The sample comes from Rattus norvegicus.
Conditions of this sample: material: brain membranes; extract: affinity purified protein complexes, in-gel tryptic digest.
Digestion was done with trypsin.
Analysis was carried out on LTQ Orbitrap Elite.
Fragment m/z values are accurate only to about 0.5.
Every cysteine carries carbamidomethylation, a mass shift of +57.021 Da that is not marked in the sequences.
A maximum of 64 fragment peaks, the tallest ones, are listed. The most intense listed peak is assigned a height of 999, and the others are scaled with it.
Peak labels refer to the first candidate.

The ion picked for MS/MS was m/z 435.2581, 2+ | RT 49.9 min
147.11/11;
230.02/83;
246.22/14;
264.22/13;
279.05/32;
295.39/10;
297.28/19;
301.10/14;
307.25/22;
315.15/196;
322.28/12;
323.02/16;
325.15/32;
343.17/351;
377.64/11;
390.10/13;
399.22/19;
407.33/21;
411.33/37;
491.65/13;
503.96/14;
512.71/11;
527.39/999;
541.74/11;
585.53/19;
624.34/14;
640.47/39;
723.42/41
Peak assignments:
y1 +K 147.11
y2 +V 246.22
y3 +P 343.17
b4 399.22
b5 +K 527.39
b6 +P 624.34
b7 +V 723.42
y3-H2O 325.15
Peptide call: TAPEKPVK 80%; PKTAEPVK 5%
Another sequence also explains some of the peaks.